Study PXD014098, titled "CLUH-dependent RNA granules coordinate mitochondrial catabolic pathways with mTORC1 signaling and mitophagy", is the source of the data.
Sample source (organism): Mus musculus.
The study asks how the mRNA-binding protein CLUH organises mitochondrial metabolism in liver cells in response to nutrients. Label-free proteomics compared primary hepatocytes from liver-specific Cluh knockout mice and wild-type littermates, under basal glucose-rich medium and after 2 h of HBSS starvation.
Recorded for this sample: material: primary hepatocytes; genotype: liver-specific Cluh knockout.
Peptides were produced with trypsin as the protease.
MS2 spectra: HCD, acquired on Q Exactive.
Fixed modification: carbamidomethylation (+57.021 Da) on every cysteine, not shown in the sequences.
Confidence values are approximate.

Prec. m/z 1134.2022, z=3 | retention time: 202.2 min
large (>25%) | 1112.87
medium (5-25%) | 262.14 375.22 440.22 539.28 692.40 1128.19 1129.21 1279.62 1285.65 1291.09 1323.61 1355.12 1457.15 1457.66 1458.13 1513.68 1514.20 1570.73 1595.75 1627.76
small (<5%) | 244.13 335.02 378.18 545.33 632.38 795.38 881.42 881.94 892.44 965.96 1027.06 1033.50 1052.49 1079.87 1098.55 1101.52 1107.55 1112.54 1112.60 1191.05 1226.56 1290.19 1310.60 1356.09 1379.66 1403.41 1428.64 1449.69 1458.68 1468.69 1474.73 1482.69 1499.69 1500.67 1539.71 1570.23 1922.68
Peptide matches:
* [-17.0265]-QSLQVIESAMERDRYM[+15.9949]SPMEAQEFGILDK | toss-up
* [-17.0265]-QSLQVIESAMERDRYMSPM[+15.9949]EAQEFGILDK | toss-up
The peaks do not settle the modification site.
Protein's organism: Mus musculus; Neutral mass: 3399.585 Da
Annotated peaks, assuming the first:
mz,ion
244.13,y2-H2O
262.14,y2
375.22,y3
440.22,b4
539.28,b5
545.33,y5
692.40,y6
965.96,y16^2
1101.52,y18^2
1112.87,precursor-CH4SO^3
1128.19,precursor-H2O^3
1191.05,b20^2
1226.56,b21^2
1310.60,y22^2
1355.12,b23^2
1428.64,b24^2
1457.15,b25^2
1457.66,b25^2 isotope
1513.68,b26^2
1570.23,b27^2
1570.73,b27^2 isotope
1627.76,b28^2